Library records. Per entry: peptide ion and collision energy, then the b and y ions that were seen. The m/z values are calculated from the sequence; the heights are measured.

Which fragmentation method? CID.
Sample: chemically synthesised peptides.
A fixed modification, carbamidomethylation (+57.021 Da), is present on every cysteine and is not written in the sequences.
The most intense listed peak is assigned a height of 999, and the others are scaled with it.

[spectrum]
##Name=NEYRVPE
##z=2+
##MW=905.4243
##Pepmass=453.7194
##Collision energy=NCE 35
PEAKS
663.346(999) = y5; 245.113(500) = y2;
662.326(430) = b5; 244.093(330) = b2;
500.283(120) = y4; 380.193(110) = b6²⁺;
407.156(80) = b3; 344.182(60) = y3;
396.698(40) = y6²⁺; 563.257(40) = b4;
331.666(20) = b5²⁺; 250.645(10) = y4²⁺;
792.389(10) = y6

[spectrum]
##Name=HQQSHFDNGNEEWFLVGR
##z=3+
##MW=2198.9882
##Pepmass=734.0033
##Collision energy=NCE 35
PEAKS
712.285(999) = b12²⁺; 591.361(839) = y5;
777.441(789) = y6; 805.324(639) = b13²⁺;
984.935(639) = b16²⁺; 647.763(579) = b11²⁺;
878.859(559) = b14²⁺; 935.401(509) = b15²⁺;
906.483(490) = y7; 583.242(450) = b10²⁺;
444.293(400) = y4; 1035.526(240) = y8;
618.274(200) = b5; 440.688(190) = b7²⁺;
497.710(190) = b8²⁺; 526.221(190) = b9²⁺;
791.868(170) = y13²⁺; 967.943(170) = y16²⁺;
232.140(160) = y2; 331.209(150) = y3;
1031.972(140) = y17²⁺; 1320.633(130) = y11;
880.370(120) = b7; 1206.590(110) = y10;
903.913(100) = y15²⁺; 309.641(90) = b5²⁺;
765.343(80) = b6; 860.397(80) = y14²⁺;
718.334(70) = y12²⁺; 1013.446(70) = b17²⁺;
1149.569(70) = y9; 1435.660(70) = y12;
383.175(60) = b6²⁺; 481.215(60) = b4;
603.799(50) = y10²⁺; 994.413(50) = b8;
266.125(40) = b2; 296.184(40) = y5²⁺;
389.224(40) = y6²⁺; 1423.562(40) = b12;
518.267(30) = y8²⁺; 394.183(20) = b3;
575.288(20) = y9²⁺; 660.820(20) = y11²⁺;
1051.434(20) = b9; 1165.477(20) = b10;
1582.729(20) = y13

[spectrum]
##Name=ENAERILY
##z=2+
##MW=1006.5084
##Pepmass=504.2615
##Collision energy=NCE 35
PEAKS
182.081(999) = y1; 826.442(644) = b7;
413.725(516) = b7²⁺; 295.165(387) = y2;
693.393(210) = y5; 713.358(210) = b6;
564.350(193) = y4; 764.430(193) = y6;
357.182(81) = b6²⁺; 244.093(64) = b2;
382.719(48) = y6²⁺; 408.249(48) = y3;
600.274(48) = b5; 315.130(32) = b3;
439.740(16) = y7²⁺

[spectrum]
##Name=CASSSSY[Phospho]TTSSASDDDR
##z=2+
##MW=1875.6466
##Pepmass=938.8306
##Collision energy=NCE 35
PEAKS
852.333(999) = y8; 765.301(929) = y7;
1054.428(879) = y10; 607.232(779) = y5;
678.269(619) = y6; 953.381(529) = y9;
1384.490(450) = y12; 1297.458(410) = y11;
1471.522(380) = y13; 823.233(290) = b7;
1558.554(230) = y14; 520.200(220) = y4;
1270.429(220) = b12; 1472.488(220) = b14;
924.281(210) = b8; 1025.328(140) = b9;
290.146(130) = y2; 406.139(130) = b4;
1199.392(120) = b11; 405.173(110) = y3;
1645.586(110) = y15; 1587.515(90) = b15;
1112.360(80) = b10; 1702.542(80) = b16;
1357.461(70) = b13; 493.171(50) = b5;
779.781(50) = y14²⁺; 319.107(40) = b3;
692.749(30) = y12²⁺; 736.265(20) = y13²⁺;
580.203(10) = b6

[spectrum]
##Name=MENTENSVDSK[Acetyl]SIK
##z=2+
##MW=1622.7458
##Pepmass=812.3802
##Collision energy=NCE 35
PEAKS
1019.537(999) = y9; 719.393(929) = y6;
905.367(619) = b8; 1020.394(400) = b9;
604.366(380) = y5; 1148.579(340) = y10;
682.785(300) = b12²⁺; 605.224(230) = b5;
1249.627(230) = y11; 347.229(200) = y3;
818.462(190) = y7; 1363.670(160) = y12;
517.334(110) = y4; 375.133(90) = b3;
476.181(90) = b4; 1277.531(80) = b11;
1364.563(80) = b12; 1477.647(70) = b13;
261.090(60) = b2; 746.860(50) = y13²⁺;
260.197(30) = y2; 1107.426(30) = b10;
625.317(20) = y11²⁺; 574.793(10) = y10²⁺;
739.327(10) = b13²⁺

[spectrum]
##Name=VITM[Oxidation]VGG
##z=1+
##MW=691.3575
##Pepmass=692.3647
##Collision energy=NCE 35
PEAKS
560.311(999) = b5; 617.333(310) = b6;
480.212(260) = y5; 461.243(210) = b4;
379.165(50) = y4; 314.207(10) = b3;
593.296(10) = y6

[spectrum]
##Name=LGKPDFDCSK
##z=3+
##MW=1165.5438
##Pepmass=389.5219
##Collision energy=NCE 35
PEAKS
527.237(999) = y9²⁺; 868.351(90) = y7;
498.726(70) = y8²⁺; 509.202(60) = y4;
434.679(30) = y7²⁺; 256.147(20) = b5²⁺;
328.639(20) = y5²⁺; 329.682(20) = b6²⁺;
394.175(20) = y3; 656.271(20) = y5;
510.726(10) = b9²⁺; 511.287(10) = b5

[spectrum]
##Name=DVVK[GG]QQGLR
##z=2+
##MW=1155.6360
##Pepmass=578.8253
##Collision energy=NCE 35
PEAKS
471.778(999) = y7²⁺; 601.342(480) = y5;
521.312(450) = y8²⁺; 422.243(370) = y6²⁺;
843.480(340) = y6; 345.224(250) = y3;
473.283(250) = y4; 556.309(170) = b4;
215.103(150) = b2; 982.532(110) = b8;
812.426(90) = b6; 942.548(90) = y7;
314.171(70) = b3; 684.367(70) = b5;
175.119(40) = y1; 288.203(40) = y2;
869.448(20) = b7